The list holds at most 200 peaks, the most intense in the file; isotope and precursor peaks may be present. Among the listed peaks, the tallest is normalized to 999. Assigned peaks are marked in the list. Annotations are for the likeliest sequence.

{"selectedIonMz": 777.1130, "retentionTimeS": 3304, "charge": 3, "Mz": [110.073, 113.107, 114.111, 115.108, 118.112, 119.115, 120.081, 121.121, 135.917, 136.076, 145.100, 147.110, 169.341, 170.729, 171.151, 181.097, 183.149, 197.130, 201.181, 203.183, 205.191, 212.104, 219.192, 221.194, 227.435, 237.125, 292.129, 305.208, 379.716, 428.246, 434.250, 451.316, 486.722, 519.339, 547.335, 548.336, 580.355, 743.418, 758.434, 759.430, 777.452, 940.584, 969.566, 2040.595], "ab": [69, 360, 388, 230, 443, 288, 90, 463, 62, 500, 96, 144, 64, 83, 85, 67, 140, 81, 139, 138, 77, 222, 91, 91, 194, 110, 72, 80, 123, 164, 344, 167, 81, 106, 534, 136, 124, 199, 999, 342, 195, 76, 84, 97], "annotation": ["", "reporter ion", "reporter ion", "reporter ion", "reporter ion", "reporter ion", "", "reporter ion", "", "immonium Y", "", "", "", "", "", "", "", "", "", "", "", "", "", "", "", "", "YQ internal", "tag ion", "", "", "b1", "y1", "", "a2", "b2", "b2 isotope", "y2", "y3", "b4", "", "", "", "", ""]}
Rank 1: [+304.2054]-ELPNPLLTYQLYEK[+304.2054] (confidence 90%)
Mods: an iTRAQ 8-plex tag on the N-terminus and an iTRAQ 8-plex tag on K14; Molecular formula: C95[13C]14H173N23[15N]2O30; Monoisotopic mass: 2328.3191 Da; Share of listed intensity explained: 63%; Bond coverage: 6 of 13; Precursor neutral mass: 2328.317 Da; Order not fixed by the main ion series: P3-N4, P5-L11

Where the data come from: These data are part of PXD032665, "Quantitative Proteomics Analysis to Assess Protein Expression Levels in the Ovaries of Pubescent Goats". Derived from Capra hircus. Sample details: strain: Anhui white goat; material: ovary; itraq mix: prepubertal and pubertal ovaries. The proteins had been digested by trypsin. Mass spectrometer used: Q Exactive HF.